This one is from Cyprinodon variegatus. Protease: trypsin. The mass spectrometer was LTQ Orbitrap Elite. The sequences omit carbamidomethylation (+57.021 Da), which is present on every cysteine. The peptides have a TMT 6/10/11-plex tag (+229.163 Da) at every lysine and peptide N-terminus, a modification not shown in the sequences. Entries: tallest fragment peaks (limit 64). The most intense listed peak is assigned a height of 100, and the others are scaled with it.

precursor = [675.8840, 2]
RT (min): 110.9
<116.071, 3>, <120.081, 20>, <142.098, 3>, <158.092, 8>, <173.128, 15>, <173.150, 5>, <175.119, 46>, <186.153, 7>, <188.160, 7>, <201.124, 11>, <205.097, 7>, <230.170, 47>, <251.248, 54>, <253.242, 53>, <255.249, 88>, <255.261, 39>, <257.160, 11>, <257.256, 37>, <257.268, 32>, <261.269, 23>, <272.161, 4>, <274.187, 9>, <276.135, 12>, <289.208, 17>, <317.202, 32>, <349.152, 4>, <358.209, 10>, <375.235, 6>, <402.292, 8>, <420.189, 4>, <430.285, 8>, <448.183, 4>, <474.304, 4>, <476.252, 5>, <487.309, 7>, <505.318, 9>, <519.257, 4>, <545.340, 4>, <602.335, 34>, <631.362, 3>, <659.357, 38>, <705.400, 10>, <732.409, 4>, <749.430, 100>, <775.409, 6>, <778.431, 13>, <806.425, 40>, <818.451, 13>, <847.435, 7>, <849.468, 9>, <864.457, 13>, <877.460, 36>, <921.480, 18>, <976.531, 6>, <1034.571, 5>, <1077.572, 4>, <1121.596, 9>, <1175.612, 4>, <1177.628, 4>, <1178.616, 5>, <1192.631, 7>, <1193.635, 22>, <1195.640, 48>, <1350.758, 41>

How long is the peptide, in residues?
Peptide length = 11 residues.

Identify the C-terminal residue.
The residue is arginine (R).

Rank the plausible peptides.
SIGN(+0.98)GFAVTVR
How sure: 0.99

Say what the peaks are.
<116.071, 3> ?, <120.081, 20> immonium F, <142.098, 3> ?, <158.092, 8> y1-NH3, <173.128, 15> internal VT-CO, <173.150, 5> ?, <175.119, 46> y1, <186.153, 7> ?, <188.160, 7> ?, <201.124, 11> internal VT, <205.097, 7> internal GF, <230.170, 47> cleaved tag, <251.248, 54> ?, <253.242, 53> ?, <255.249, 88> ?, <255.261, 39> ?, <257.160, 11> y2-NH3, <257.256, 37> ?, <257.268, 32> ?, <261.269, 23> ?, <272.161, 4> internal AVT, <274.187, 9> y2, <276.135, 12> internal GFA, <289.208, 17> a1, <317.202, 32> b1, <349.152, 4> ?, <358.209, 10> y3-NH3, <375.235, 6> y3, <402.292, 8> a2, <420.189, 4> ?, <430.285, 8> b2, <448.183, 4> ?, <474.304, 4> y4, <476.252, 5> ?, <487.309, 7> b3, <505.318, 9> ?, <519.257, 4> ?, <545.340, 4> y5, <602.335, 34> b4, <631.362, 3> a5, <659.357, 38> b5, <705.400, 10> ?, <732.409, 4> y7-NH3, <749.430, 100> y7, <775.409, 6> ?, <778.431, 13> a6, <806.425, 40> b6, <818.451, 13> ?, <847.435, 7> y8-NH3, <849.468, 9> a7, <864.457, 13> y8, <877.460, 36> b7, <921.480, 18> y9, <976.531, 6> b8, <1034.571, 5> y10, <1077.572, 4> b9, <1121.596, 9> ?, <1175.612, 4> ?, <1177.628, 4> ?, <1178.616, 5> ?, <1192.631, 7> ?, <1193.635, 22> ?, <1195.640, 48> ?, <1350.758, 41> parent

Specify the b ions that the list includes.
b1, b2, b3, b4, b5, b6, b7, b8 and b9.